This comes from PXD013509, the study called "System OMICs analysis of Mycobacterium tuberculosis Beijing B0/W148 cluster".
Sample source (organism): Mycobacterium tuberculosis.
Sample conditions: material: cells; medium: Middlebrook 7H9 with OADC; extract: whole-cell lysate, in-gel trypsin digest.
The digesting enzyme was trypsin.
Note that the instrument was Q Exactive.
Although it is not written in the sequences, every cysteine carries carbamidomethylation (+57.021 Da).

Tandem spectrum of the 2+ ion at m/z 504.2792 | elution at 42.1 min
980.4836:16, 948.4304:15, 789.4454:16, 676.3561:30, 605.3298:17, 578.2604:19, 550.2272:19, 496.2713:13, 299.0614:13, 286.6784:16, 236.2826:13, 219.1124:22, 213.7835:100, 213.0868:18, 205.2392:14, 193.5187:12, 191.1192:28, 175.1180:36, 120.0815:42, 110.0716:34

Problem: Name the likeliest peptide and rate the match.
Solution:
  AFLASLTER, probability 0.99

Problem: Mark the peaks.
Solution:
* 120.0815 = Imm-F
* 175.1180 = y1
* 191.1192 = a2
* 219.1124 = b2
* 605.3298 = y5
* 676.3561 = y6
* 789.4454 = y7

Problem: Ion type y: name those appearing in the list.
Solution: y1, y5, y6 and y7.